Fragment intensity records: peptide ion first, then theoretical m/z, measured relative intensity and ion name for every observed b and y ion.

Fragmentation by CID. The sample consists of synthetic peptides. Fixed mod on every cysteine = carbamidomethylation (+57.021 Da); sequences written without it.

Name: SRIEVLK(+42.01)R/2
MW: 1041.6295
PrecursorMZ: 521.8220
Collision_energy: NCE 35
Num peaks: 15
175.119 25 y(1)
244.140 21 b(2)
345.224 13 y(2)
357.224 4 b(3)
400.255 2 y(6)^2
434.766 7 b(7)^2
458.309 40 y(3)
478.306 7 y(7)^2
486.267 55 b(4)
557.377 81 y(4)
585.336 21 b(5)
686.420 53 y(5)
698.420 49 b(6)
799.504 100 y(6)
868.525 71 b(7)

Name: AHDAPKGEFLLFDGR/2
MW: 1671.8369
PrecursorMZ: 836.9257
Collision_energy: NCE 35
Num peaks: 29
324.130 19 b(3)
347.167 2 y(3)
395.167 20 b(4)
492.220 1 b(5)
494.236 8 y(4)
591.319 5 y(10)^2
607.320 10 y(5)
620.315 5 b(6)
639.846 15 y(11)^2
675.364 21 y(12)^2
677.337 2 b(7)
720.404 7 y(6)
721.359 3 b(13)^2
732.878 46 y(13)^2
801.407 12 y(14)^2
806.379 13 b(8)
867.472 18 y(7)
953.448 4 b(9)
996.515 6 y(8)
1053.536 41 y(9)
1066.532 7 b(10)
1179.616 10 b(11)
1181.631 9 y(10)
1278.684 100 y(11)
1326.684 5 b(12)
1349.721 33 y(12)
1441.711 35 b(13)
1464.748 21 y(13)
1498.733 2 b(14)

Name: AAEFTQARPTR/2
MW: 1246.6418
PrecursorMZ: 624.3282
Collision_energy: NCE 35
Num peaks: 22
272.124 7 b(3)
276.167 1 y(2)
364.712 3 y(6)^2
373.219 39 y(3)
415.236 5 y(7)^2
419.193 3 b(4)
486.749 2 b(9)^2
488.770 100 y(8)^2
520.240 3 b(5)
529.320 3 y(4)
537.272 2 b(10)^2
553.291 10 y(9)^2
588.810 8 y(10)^2
600.358 10 y(5)
648.299 2 b(6)
719.336 3 b(7)
728.416 2 y(6)
829.464 4 y(7)
875.437 33 b(8)
972.490 4 b(9)
976.532 1 y(8)
1073.537 13 b(10)

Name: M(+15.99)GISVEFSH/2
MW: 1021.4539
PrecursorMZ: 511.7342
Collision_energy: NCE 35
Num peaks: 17
156.077 5 y(1)
205.064 12 b(2)
243.109 3 y(2)
318.148 53 b(3)
353.164 1 y(6)^2
390.177 10 y(3)
405.180 6 b(4)
409.706 2 y(7)^2
438.217 1 y(8)^2
519.220 11 y(4)
618.288 16 y(5)
633.291 4 b(6)
705.320 100 y(6)
780.360 1 b(7)
818.404 8 y(7)
867.392 3 b(8)
875.426 5 y(8)

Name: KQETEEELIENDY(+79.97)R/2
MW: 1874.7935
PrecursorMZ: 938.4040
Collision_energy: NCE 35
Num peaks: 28
386.203 2 b(3)
418.149 29 y(2)
487.251 2 b(4)
501.718 1 y(7)^2
533.176 4 y(3)
616.294 3 b(5)
630.761 3 y(9)^2
647.219 14 y(4)
729.833 2 b(12)^2
745.336 6 b(6)
776.261 13 y(5)
810.327 5 y(12)^2
851.348 6 b(13)^2
874.379 39 b(7)
889.345 100 y(6)
987.463 9 b(8)
1002.429 15 y(7)
1100.547 15 b(9)
1131.472 6 y(8)
1229.590 9 b(10)
1260.514 7 y(9)
1343.633 4 b(11)
1389.557 3 y(10)
1458.659 18 b(12)
1490.605 5 y(11)
1619.647 3 y(12)
1701.689 2 b(13)
1747.706 1 y(13)

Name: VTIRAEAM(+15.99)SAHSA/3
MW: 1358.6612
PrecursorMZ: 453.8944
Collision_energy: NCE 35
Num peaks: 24
201.123 15 b(2)
235.658 3 b(4)^2
310.129 5 y(6)^2
314.207 2 b(3)
335.698 3 b(6)^2
345.647 5 y(7)^2
371.216 4 b(7)^2
385.183 2 y(4)
410.169 10 y(8)^2
444.734 15 b(8)^2
445.687 13 y(9)^2
470.309 2 b(4)
472.215 13 y(5)
488.250 1 b(9)^2
523.769 10 b(10)^2
541.346 3 b(5)
580.280 100 y(11)^2
592.298 5 b(11)^2
619.250 5 y(6)
630.804 76 y(12)^2
635.814 34 b(12)^2
670.388 5 b(6)
690.288 3 y(7)
741.425 4 b(7)